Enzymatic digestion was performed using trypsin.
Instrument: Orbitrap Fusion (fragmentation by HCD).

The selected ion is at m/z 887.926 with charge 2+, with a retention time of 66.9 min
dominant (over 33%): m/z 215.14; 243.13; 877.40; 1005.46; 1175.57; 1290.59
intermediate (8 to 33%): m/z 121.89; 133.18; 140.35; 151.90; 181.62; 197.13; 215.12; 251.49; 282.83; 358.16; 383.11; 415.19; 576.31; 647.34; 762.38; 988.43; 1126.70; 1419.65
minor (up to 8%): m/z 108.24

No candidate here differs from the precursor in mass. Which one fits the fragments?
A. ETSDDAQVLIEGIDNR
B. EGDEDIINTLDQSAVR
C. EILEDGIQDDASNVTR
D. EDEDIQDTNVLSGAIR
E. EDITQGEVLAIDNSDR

Answer: C
Matched b and y ions: 0 for A, 0 for B, 9 for C, 0 for D and 1 for E.

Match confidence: confident
Fragment annotation:
215.14 → a2
243.13 → b2
358.16 → internal LED
576.31 → y5
647.34 → y6
762.38 → y7
877.40 → y8
988.43 → y9-NH3
1005.46 → y9
1175.57 → y11
1290.59 → y12
1419.65 → y13